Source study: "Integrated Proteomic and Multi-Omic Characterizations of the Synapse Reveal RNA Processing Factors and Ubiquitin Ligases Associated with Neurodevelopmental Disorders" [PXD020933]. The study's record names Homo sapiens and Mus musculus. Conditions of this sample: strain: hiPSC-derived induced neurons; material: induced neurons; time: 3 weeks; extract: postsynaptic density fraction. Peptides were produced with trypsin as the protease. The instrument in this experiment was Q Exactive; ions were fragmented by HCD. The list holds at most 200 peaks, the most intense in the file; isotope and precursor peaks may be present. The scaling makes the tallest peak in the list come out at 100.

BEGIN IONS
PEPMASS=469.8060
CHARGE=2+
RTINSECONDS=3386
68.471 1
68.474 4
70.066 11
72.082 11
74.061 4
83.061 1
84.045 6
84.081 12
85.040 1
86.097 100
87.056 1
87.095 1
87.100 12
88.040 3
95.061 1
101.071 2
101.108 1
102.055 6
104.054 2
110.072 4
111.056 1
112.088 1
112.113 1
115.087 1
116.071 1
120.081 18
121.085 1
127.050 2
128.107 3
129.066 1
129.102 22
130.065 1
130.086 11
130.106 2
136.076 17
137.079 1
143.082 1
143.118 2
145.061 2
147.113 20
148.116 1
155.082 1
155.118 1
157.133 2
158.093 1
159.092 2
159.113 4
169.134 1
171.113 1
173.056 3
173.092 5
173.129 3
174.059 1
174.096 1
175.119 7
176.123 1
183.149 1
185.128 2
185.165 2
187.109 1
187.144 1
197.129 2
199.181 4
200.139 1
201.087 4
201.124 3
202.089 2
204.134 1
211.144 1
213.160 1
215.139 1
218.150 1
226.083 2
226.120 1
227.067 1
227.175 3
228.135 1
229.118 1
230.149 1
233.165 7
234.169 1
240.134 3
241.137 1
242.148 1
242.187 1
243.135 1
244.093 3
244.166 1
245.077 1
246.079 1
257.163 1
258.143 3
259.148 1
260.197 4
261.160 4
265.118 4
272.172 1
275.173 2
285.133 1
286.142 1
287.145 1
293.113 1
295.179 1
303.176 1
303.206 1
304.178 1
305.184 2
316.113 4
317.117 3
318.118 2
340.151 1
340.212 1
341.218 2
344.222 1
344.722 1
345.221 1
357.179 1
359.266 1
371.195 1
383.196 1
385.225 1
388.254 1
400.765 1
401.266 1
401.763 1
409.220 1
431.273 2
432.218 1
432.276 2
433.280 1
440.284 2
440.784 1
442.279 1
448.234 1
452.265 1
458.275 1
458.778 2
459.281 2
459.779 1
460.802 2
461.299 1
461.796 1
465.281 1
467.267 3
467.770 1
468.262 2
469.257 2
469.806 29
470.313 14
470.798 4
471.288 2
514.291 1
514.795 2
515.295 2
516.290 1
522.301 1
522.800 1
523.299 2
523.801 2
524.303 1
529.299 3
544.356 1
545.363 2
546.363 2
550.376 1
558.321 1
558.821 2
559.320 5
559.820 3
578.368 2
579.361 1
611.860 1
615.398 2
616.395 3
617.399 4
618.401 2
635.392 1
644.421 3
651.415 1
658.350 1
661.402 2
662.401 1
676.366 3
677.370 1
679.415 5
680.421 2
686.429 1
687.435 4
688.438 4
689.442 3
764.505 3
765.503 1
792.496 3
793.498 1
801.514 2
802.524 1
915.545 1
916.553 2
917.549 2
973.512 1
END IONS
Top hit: LNLVAPAIK (very likely, 90%)
Formula: C44H79N11O11
Matched intensity: 45%
Cleavages seen: 5 of 8
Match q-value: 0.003
From protein: Acidic amino acid decarboxylase GADL1 (GADL1, Q6ZQY3)
Measured neutral mass: 937.597 Da
Residues whose order the peaks leave open: L1-N2, A5-A7
Fragment matches: Imm-P 70.066, Imm-V 72.082, Imm-K-NH3 84.081, Imm-L/I 86.097, Imm-N 87.056, Imm-L/I iso1 87.100, Imm-K 101.108, y1-H2O 129.102, y1-NH3 130.086, y1-H2O iso1 130.106, y1 147.113, y1 iso1 148.116, a2 200.139, b2 228.135, int APA 240.134, int APA iso1 241.137, y2-H2O 242.187, y2 260.197, b3 341.218, b4 440.284, parent-H2O^2 460.802, parent-H2O^2 iso1 461.299, parent^2 469.806, a7 651.415, b7-H2O 661.402, b7-H2O iso1 662.401, b7 679.415, b7 iso1 680.421, a8 764.505, a8 iso1 765.503, b8 792.496, b8 iso1 793.498